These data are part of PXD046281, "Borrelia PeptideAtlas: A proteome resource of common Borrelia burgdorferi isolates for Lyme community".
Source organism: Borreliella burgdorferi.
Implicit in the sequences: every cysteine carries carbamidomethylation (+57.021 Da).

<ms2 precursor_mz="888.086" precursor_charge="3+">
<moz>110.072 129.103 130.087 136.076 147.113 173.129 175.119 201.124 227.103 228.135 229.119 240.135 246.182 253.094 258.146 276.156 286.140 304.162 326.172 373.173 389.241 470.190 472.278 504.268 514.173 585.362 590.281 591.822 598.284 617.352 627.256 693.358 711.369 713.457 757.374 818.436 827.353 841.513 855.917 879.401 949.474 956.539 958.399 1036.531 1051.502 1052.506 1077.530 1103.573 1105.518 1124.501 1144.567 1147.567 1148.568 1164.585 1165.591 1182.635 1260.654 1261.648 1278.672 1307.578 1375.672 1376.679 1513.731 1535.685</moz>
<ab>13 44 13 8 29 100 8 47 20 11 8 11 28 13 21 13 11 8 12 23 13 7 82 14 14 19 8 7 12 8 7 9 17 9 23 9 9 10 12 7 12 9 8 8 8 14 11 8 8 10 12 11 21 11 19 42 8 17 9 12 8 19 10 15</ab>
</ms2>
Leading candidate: SLGDLNN[+0.9840]DKN[+0.9840]LM[+15.9949]M[+15.9949]PEDQKLPEVK, 30%; else SLGDLN[+0.9840]NDKN[+0.9840]LM[+15.9949]M[+15.9949]PEDQKLPEVK, 25%; else SLGDLN[+0.9840]N[+0.9840]DKNLM[+15.9949]M[+15.9949]PEDQKLPEVK, 20%
Peak identities for the first candidate:
mz,ion
173.129,a_2
472.278,y_4
201.124,b_2
129.103,y_1-H2O
1182.635,y_10
147.113,y_1
246.182,y_2
373.173,b_4
258.146,b_3
227.103,int PE
585.362,y_5
711.369,int PEDQKL
130.087,y_1-NH3
598.284,int PEDQK
326.172,int PEV
286.140,int LGD
228.135,int LN
240.135,b_3-H2O
841.513,y_7
956.539,y_8
713.457,y_6
229.119,int DL
591.822,y_10(2+)
470.190,int PEDQ